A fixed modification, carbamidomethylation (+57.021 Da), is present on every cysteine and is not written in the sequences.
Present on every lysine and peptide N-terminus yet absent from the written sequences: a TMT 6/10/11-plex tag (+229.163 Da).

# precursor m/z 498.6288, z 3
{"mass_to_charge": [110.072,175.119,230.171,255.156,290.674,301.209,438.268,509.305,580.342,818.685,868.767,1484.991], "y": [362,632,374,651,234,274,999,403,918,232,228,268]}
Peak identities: immonium H 110.07, y_1 175.12, tag ion 230.17, b_3^2 255.16, b_4^2 290.67, b_1 301.21, b_2 438.27, b_3 509.31, b_4 580.34
Peptide call: AHAALAVNISAAR
Estimated probability: 90%
Molecular formula: C62[13C]4H113N20[15N]O18
Error: -2.1 ppm
Bonds covered: 5 of 12
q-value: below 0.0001
Protein: Chaperonin-containing TCP1, subunit 6A (zeta 1) (cct6a, Q7ZYX4)
Location: 16-28
Measured neutral mass: 1492.865 Da

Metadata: Derived from Danio rerio. Sample conditions: material: testis; time: 21 days exposure. Digestion: trypsin. Instrument used: Q Exactive.